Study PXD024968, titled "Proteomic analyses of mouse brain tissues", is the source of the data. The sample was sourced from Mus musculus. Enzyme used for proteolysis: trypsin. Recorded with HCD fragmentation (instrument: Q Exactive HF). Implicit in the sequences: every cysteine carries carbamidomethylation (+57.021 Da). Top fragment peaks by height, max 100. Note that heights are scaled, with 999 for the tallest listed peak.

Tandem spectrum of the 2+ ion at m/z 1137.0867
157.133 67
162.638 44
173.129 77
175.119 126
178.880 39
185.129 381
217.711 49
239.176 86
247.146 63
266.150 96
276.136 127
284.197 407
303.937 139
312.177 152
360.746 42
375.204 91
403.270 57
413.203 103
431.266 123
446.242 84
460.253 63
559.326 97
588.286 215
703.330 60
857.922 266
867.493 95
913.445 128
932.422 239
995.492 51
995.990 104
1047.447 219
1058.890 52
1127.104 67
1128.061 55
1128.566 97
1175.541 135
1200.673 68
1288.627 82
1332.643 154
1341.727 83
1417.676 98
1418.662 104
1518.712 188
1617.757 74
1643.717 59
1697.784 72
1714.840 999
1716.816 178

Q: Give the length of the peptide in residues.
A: Residues: 19.

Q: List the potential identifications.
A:
1. ALVFQPVTELKDQTDFEHR | 99%

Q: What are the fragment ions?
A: 157.133 a_2 | 175.119 y_1 | 185.129 b_2 | 247.146 int. VF | 276.136 int. FQ | 284.197 b_3 | 312.177 y_2 | 375.204 int. VFQ | 403.270 a_4 | 431.266 b_4 | 559.326 b_5 | 588.286 y_4 | 857.922 y_14²⁺ | 913.445 y_15-NH3²⁺ | 932.422 y_7 | 995.492 y_16²⁺ | 995.990 y_16²⁺ 13C | 1047.447 y_8 | 1128.061 prec-H2O²⁺ | 1128.566 prec-NH3²⁺ | 1175.541 y_9 | 1288.627 y_10 | 1341.727 b_12 | 1417.676 y_11 | 1518.712 y_12 | 1617.757 y_13 | 1697.784 y_14-NH3 | 1714.840 y_14

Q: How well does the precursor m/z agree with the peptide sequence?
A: Against the calculated m/z of 1137.0817, the error is +4.4 ppm.

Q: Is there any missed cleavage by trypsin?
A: 1 missed: after K11.